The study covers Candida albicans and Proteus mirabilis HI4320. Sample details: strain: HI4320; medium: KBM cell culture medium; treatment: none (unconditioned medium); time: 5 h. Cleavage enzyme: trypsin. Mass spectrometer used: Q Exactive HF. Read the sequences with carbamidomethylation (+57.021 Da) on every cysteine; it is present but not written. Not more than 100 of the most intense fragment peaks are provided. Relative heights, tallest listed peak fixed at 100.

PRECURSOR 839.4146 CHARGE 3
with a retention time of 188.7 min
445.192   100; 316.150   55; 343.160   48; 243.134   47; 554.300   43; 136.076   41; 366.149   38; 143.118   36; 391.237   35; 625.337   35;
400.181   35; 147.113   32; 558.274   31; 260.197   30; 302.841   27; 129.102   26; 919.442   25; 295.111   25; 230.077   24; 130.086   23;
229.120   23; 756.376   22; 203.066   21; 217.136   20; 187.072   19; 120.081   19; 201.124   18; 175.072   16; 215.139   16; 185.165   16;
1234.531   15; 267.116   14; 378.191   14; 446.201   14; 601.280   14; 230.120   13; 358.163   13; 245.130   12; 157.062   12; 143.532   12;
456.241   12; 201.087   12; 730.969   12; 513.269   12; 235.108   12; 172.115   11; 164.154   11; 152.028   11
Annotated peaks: 147.113 = y1 +K, 260.197 = y2 +L, 391.237 = y3 +M, 554.300 = y4 +Y, 625.337 = y5 +A, 756.376 = y6 +M, 919.442 = y7 +Y, 203.066 = b2 +SD, 316.150 = b3 +I, 445.192 = b4 +E, 558.274 = b5 +I, 129.102 = y1-H2O, 130.086 = y1-NH3, 175.072 = a2, 187.072 = internal DA, 201.087 = internal AE, 201.124 = internal DI-CO, 215.139 = internal IE-CO, 217.136 = internal ML-CO, 229.120 = internal DI, 230.077 = internal ND, 235.108 = internal AY, 243.134 = internal IE, 245.130 = internal ML, 267.116 = internal YM-CO, 295.111 = internal YM, 343.160 = internal IND, 358.163 = internal DIE, 366.149 = internal YMA, 400.181 = internal GIND, 456.241 = internal INDL, 136.076 = Imm-Y
Likeliest peptide: SDIEIVGINDLLDAEYMAYMLK
Conf.: very high
Modifications: none
Share of listed intensity explained: 79%
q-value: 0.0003
Protein match: Glyceraldehyde-3-phosphate dehydrogenase (gapA, B4EXT7)
Residues: 25-46
Protein's organism: Proteus mirabilis
Residues whose order the peaks leave open: S1-D2, V6-E15